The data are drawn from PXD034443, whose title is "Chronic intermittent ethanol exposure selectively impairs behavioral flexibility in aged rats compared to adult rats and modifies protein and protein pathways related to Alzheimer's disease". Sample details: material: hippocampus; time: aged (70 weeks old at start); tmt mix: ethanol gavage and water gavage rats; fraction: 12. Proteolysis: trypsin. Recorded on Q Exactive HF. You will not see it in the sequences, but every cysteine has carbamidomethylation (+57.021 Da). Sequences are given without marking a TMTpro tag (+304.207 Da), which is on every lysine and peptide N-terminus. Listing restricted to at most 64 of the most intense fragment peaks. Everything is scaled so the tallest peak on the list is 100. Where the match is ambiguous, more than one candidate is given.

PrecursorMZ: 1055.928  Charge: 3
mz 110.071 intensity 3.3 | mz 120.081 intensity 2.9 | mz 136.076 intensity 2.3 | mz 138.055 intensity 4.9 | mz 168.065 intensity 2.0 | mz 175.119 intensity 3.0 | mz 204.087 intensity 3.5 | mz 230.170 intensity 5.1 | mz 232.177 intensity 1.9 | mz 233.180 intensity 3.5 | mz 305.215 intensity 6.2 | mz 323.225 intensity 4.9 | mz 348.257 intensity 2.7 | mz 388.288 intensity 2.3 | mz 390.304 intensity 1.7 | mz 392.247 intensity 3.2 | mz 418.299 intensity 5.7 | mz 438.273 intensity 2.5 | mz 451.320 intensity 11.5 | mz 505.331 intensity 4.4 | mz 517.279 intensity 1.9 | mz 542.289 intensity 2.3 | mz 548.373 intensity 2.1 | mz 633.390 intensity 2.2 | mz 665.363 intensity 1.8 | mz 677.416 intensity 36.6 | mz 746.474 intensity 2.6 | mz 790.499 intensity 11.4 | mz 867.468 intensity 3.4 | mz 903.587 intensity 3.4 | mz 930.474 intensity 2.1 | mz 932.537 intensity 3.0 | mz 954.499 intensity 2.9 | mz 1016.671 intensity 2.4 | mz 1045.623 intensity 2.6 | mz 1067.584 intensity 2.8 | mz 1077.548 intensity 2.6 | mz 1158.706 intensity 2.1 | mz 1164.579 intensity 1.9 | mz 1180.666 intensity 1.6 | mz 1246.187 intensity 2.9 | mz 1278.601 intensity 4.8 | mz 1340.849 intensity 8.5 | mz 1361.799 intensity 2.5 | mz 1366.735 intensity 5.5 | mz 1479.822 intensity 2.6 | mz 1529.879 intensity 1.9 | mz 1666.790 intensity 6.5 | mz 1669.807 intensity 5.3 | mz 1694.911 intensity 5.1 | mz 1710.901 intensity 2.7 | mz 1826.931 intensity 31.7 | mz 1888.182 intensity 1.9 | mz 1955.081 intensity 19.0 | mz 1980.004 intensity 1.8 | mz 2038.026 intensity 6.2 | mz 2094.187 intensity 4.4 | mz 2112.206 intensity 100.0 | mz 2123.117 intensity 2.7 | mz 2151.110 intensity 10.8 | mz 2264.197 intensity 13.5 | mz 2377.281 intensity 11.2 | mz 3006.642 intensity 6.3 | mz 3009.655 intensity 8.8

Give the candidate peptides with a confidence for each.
{"SLCTYFSDKDPGGLLLLPEK": "confident, 99%"}

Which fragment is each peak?
imm. F: 120.081
imm. Y: 136.076
cleaved tag: 305.215
b1: 392.247
int(PGGLL): 438.273
y1: 451.320
b2: 505.331
b3: 665.363
y3: 677.416
y4: 790.499
y5: 903.587
y6: 1016.671
y14²⁺: 1045.623
b8: 1278.601
y10: 1340.849
b9: 1710.901
y12: 1888.182
b12: 1980.004

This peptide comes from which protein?
Zinc finger ZZ-type and EF-hand domain containing 1 (Zzef1, D3ZG78), residues 899 to 918; it is shared, with other genes numbering 1.

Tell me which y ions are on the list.
y1, y3, y4, y5, y6, y10, y12 and y14.

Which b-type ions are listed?
b1, b2, b3, b8, b9 and b12.

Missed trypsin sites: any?
The chain stayed uncut after K9, which makes 1.